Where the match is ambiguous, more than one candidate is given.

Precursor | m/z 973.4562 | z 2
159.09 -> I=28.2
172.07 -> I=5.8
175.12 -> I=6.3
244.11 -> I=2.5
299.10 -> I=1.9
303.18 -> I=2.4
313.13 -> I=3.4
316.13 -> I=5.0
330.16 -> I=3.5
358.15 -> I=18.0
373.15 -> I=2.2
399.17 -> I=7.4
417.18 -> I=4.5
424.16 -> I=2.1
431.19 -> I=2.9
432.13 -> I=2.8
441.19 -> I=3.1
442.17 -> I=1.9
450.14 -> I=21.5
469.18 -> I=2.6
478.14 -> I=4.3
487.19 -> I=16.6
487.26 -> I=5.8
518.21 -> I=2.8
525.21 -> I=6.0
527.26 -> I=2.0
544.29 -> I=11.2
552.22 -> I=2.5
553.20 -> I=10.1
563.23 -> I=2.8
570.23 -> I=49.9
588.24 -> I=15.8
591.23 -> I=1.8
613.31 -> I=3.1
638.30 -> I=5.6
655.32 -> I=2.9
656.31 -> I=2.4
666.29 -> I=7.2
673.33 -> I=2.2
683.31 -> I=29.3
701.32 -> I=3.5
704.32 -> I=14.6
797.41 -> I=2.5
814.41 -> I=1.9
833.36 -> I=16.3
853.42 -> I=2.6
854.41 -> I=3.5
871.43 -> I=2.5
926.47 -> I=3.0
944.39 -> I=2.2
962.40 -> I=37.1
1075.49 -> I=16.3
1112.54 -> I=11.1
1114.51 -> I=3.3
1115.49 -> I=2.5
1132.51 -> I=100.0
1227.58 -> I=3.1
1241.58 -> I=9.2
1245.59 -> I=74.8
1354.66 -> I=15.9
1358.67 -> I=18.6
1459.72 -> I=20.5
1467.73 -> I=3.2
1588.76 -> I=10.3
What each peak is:
  175.12 y1
  303.18 y2
  487.26 y4
  544.29 y5
  704.32 y6
  833.36 y7
  962.40 y8
  1075.49 y9
  1132.51 y10
  1245.59 y11
  1358.67 y12
  1459.72 y13
  1588.76 y14
  172.07 b2
  358.15 b3
  487.19 b4
  588.24 b5
  701.32 b6
  814.41 b7
  871.43 b8
  527.26 y5-NH3
  944.39 y8-H2O
  1115.49 y10-NH3
  1227.58 y11-H2O
  469.18 b4-H2O
  570.23 b5-H2O
  683.31 b6-H2O
  853.42 b8-H2O
  330.16 a3
  673.33 a6
  244.11 internal-GW
  316.13 internal-WE
  373.15 internal-GWE
  399.17 internal-WET-H2O
  417.18 internal-WET
  159.09 immonium W
Possible peptides:
  [+57.0215]-GGWETILGIEEC[+57.0215]GPSQR (0.70)
Observed mass: 1944.898 Da

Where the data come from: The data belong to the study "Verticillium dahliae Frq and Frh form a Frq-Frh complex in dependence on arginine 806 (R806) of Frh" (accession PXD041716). The analysed material came from Verticillium dahliae JR2. Recorded for this sample: strain: JR2; material: mycelium; medium: simulated xylem medium; time: 2 days; extract: GFP pull-down eluate. Proteins were digested with trypsin. Acquisition was done on Q Exactive HF. Charge deconvolution was applied to those fragments whose charge was readable.